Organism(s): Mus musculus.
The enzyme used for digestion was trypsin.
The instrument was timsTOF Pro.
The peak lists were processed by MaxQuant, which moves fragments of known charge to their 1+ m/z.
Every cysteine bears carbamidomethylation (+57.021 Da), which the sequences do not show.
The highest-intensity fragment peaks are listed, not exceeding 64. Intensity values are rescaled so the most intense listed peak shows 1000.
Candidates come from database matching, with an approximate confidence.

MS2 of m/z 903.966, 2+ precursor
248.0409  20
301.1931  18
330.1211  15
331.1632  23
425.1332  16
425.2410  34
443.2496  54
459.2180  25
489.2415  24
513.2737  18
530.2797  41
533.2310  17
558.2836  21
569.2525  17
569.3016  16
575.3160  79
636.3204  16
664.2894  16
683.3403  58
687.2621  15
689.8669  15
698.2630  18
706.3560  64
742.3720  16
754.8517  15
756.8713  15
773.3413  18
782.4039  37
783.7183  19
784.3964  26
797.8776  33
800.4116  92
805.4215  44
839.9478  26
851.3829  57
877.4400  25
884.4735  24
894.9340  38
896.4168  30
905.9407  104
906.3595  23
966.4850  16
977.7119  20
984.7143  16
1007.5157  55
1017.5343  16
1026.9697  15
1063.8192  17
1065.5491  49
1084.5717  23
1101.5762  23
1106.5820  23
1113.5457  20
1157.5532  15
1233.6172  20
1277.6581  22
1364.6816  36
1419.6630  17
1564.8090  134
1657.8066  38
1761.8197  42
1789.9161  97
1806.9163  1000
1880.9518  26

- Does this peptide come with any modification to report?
  Yes, it bears lactylation on K3.

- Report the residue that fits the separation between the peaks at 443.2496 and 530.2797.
  It works out to 87.0301, which fits serine (S) (residue mass 87.0320).

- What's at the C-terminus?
  Arginine, symbol R.

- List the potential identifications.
  * ELK[Lactyl]SGNVTTVMETIGR	fairly confident

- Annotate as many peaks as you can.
  b(3)-H2O = 425.2410; b(3) = 443.2496; K[Lactyl]SGN internal = 459.2180; b(4) = 530.2797; y(5)-NH3 = 558.2836; y(5) = 575.3160; b(6)-H2O = 683.3403; y(6) = 706.3560; b(7)-H2O = 782.4039; b(7) = 800.4116; y(7) = 805.4215; y(9) = 1007.5157; b(10) = 1101.5762; y(10) = 1106.5820; y(12) = 1277.6581; y(13) = 1364.6816; y(14) = 1564.8090; precursor = 1806.9163

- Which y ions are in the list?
  y5, y6, y7, y9, y10, y12, y13 and y14.